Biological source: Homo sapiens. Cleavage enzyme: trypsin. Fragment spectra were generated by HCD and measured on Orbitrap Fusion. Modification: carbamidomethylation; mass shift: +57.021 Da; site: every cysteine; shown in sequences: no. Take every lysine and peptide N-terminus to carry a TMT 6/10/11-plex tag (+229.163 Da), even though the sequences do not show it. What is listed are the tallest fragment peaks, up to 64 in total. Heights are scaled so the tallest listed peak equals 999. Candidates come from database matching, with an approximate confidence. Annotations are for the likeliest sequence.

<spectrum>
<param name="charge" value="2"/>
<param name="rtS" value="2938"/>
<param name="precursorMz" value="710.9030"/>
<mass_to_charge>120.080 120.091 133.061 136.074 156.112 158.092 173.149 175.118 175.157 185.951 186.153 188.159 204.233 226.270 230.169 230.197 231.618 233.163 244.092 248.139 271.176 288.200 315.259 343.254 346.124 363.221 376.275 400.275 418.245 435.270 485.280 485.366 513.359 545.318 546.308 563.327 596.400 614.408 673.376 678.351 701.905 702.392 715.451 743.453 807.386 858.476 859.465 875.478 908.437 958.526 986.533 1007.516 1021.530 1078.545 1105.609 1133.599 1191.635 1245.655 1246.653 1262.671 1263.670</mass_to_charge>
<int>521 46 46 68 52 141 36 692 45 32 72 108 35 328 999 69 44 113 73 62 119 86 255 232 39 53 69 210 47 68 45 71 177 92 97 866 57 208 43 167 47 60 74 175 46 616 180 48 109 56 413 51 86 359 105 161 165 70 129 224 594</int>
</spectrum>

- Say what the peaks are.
  - y1, 175.118
- y2, 288.200
- y3, 435.270
- y4, 563.327
- y5, 678.351
- y6, 807.386
- y7, 908.437
- y8, 1021.530
- y9, 1078.545
- b1, 343.254
- b2, 400.275
- b3, 513.359
- b4, 614.408
- b5, 743.453
- b6, 858.476
- b7, 986.533
- b8, 1133.599
- y1-NH3, 158.092
- y2-NH3, 271.176
- y3-NH3, 418.245
- y4-H2O, 545.318
- y4-NH3, 546.308
- b4-H2O, 596.400
- a1, 315.259
- a3, 485.366
- a5, 715.451
- a8, 1105.609
- precursor-H2O²⁺, 701.905
- precursor-NH3²⁺, 702.392
- int. DQ, 244.092
- int. TED, 346.124
- imm. F, 120.080
- whole tag, 230.169

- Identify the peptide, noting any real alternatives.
  LGLTEDQFIR
Conf.: 99%

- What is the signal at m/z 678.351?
  The peak at m/z 678.351 comes from y5, that is, the last 5 residues (DQFIR), charge 1+.

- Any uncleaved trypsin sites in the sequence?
  No missed cleavages.

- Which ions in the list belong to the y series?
  y1, y2, y3, y4, y5, y6, y7, y8 and y9.

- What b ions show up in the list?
  b1, b2, b3, b4, b5, b6, b7 and b8.